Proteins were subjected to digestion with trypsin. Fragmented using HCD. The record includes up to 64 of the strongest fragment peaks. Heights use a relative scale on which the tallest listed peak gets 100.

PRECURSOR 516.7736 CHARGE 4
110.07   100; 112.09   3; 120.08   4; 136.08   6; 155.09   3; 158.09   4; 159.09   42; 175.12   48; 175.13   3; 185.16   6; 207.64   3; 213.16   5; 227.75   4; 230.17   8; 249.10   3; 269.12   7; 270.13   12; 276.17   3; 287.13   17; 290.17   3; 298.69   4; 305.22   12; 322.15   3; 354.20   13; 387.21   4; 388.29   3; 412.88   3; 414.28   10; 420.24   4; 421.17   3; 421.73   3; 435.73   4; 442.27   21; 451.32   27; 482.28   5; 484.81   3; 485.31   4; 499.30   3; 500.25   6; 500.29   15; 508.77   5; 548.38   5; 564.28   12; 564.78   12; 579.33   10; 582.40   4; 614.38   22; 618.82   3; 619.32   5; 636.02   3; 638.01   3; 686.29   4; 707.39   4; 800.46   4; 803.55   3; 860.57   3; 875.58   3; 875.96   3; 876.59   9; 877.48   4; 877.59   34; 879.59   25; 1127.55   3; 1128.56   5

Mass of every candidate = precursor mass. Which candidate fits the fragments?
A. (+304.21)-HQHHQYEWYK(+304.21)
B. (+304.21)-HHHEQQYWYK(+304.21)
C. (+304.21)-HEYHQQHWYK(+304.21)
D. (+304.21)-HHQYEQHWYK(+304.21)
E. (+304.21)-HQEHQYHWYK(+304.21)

Pick D, (+304.21)-HHQYEQHWYK(+304.21).

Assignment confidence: 99%
Identified fragments:
110.07 → imm H
136.08 → imm Y
159.09 → imm W
290.17 → b2++
305.22 → cleaved tag
354.20 → b3++
414.28 → a1
421.17 → int. QYE
435.73 → b4++
442.27 → b1
451.32 → y1
500.25 → b5++
564.28 → b6++
564.78 → b6++ isotope
579.33 → b2
614.38 → y2
707.39 → b3
800.46 → y3
1127.55 → b6